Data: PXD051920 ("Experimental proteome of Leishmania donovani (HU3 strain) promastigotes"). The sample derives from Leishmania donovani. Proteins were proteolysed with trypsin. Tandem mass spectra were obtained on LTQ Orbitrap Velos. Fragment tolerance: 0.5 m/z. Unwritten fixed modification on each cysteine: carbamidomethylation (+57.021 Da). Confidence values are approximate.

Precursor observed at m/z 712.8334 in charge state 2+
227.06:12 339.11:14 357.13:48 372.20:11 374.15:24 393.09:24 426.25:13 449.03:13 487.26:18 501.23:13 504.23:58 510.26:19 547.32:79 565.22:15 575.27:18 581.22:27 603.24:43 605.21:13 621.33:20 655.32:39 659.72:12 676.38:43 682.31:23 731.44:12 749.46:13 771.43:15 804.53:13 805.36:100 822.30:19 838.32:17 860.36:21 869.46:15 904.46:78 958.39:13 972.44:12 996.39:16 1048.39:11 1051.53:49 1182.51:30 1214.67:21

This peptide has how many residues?
Residues: 12.

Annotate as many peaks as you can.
{"547.32": "y5", "676.38": "y6", "805.36": "y7", "904.46": "y8", "1051.53": "y9", "1182.51": "y10", "374.15": "b3", "749.46": "b6", "357.13": "b3-NH3", "504.23": "b4-NH3", "603.24": "b5-NH3", "860.36": "b7-H2O"}

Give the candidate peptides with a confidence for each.
1) QNMFVEEGEVSR, 99%